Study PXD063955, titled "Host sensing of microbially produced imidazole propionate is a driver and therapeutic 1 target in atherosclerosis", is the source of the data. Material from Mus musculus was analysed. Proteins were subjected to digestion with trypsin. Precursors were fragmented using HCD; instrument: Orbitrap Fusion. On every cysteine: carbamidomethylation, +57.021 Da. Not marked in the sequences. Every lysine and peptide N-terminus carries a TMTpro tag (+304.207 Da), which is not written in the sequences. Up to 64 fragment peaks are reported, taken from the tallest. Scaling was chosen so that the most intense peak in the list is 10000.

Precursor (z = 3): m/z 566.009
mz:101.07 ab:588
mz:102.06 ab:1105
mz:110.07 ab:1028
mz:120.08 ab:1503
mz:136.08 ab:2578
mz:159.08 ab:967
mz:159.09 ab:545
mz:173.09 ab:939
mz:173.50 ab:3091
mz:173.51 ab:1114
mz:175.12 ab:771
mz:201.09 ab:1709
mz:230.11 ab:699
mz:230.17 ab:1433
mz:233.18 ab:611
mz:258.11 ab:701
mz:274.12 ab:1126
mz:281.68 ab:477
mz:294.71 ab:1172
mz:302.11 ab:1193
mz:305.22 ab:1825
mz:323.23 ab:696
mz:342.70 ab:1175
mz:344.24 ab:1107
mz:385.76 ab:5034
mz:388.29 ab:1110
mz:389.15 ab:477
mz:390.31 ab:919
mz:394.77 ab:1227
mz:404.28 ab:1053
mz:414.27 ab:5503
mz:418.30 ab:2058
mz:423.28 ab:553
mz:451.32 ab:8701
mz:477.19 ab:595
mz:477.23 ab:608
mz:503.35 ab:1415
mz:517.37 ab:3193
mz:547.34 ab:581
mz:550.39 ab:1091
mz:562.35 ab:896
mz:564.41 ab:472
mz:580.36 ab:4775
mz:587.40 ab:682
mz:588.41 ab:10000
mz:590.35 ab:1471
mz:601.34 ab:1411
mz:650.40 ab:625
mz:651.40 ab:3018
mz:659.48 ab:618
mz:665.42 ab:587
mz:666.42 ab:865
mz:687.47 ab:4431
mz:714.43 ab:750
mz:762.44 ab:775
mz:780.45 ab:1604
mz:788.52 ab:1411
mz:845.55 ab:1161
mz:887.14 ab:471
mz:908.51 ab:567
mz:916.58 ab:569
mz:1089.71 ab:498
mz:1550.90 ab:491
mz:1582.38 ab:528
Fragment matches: 588.41 b3, 451.32 y1, 580.36 y2, 687.47 b4, 517.37 b2, 651.40 y3, 418.30 b1, 305.22 cleaved tag, 201.09 int. AE, 780.45 y4, 788.52 b5, 845.55 b6, 102.06 Imm-E, 159.08 int. TG, 173.09 int. AE-CO, 390.31 a1, 562.35 y2-H2O, 762.44 y4-H2O, 258.11 int. GAE, 230.11 int. TGA, 659.48 a4, 916.58 b7, 908.51 y6
Ranking:
#1 IVAVTGAEAQ[Deamidated]K - 0.99
Modified residues: deamidation on Q10 | Theoretical neutral mass: 1695.0064 Da | Bond coverage: 10 of 10 | Taxon: Mus musculus | Neutral mass: 1695.005 Da | Order taken from the database: none